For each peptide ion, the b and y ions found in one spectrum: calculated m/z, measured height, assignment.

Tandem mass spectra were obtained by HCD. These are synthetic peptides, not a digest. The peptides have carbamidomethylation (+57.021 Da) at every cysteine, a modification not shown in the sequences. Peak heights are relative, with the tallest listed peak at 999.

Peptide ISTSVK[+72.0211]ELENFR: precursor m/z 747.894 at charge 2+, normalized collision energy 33
175.119 106 y1+
201.123 106 b2+
302.171 24 b3+
322.187 72 y2+
389.203 15 b4+
409.219 7 b7++
436.230 161 y3+
488.271 27 b5+
504.261 67 y7++
553.796 39 y8++
565.273 203 y4+
597.312 6 y9++
647.836 4 y10++
678.357 319 y5+
688.388 4 b6+
691.352 3 y11++
807.400 567 y6+
817.430 5 b7+
1007.516 999 y7+
1106.584 272 y8+
1193.616 341 y9+
1294.664 171 y10+
1381.696 179 y11+

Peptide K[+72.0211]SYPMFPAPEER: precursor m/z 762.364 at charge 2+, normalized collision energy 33
175.119 144 y1+
288.155 154 b2+
304.162 76 y2+
349.677 13 y6++
423.211 22 y7++
433.204 250 y3+
451.219 244 b3+
530.257 93 y4+
537.258 38 y9++
546.265 11 b9++
601.294 38 y5+
618.790 32 y10++
698.347 661 y6+
845.415 198 y7+
976.456 143 y8+
1073.508 999 y9+
1236.572 132 y10+
1323.604 97 y11+

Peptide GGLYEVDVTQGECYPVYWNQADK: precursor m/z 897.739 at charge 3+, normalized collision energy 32
115.050 27 b2+
147.113 197 y1+
228.134 351 b3+
262.140 46 y2+
288.143 14 y5++
333.177 75 y3+
391.198 29 b4+
461.235 149 y4+
462.714 59 y7++
520.240 37 b5+
560.775 193 y9++
575.278 232 y5+
619.309 244 b6+
722.322 10 y11++
734.336 37 b7+
761.358 429 y6+
833.404 169 b8+
924.421 974 y7+
934.452 52 b9+
979.441 113 y16++
1023.489 246 y8+
1120.542 999 y9+
1232.542 53 y20++
1283.605 162 y10+
1317.594 24 y22++
1408.605 48 b13+
1443.636 36 y11+
1572.679 17 y12+